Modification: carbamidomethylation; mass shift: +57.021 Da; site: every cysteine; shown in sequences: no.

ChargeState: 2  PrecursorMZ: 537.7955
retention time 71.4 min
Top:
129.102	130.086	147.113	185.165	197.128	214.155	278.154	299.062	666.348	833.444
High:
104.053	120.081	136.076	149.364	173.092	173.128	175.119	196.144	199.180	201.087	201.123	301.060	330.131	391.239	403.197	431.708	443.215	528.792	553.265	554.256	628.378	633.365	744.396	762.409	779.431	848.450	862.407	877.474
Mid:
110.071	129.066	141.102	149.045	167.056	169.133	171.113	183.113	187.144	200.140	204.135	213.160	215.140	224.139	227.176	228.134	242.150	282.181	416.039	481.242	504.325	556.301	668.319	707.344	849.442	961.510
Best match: QLAEEILMK
Conf.: 99%
PTMs: none; Formula: C47H83N11O15S; Precursor error: -2.4 ppm; Explained intensity: 46%; Cleavages seen: 7 of 8; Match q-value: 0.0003; Measured neutral mass: 1073.576 Da
Interpreted peaks:
ion	m/z
imm. M	104.053
y1-H2O	129.102
y1-NH3	130.086
y1	147.113
a2	214.155
b2-H2O	224.139
b2	242.150
y2	278.154
internal AEE	330.131
y3	391.239
internal LAEE	443.215
y4	504.325
prec-H2O(2+)	528.792
b5-H2O	553.265
y5	633.365
b6-H2O	666.348
y6-H2O	744.396
y6	762.409
b7-H2O	779.431
y7	833.444

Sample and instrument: The biological material was derived from Homo sapiens. Recorded for this sample: strain: OSU-CLL; material: cells; treatment: alkyne-tagged analog 19; time: 2 h; extract: click-chemistry biotin azide streptavidin pull-down, tryptic digest. Proteins were cut into peptides with trypsin. Instrument: Orbitrap Fusion Lumos (fragmentation by HCD).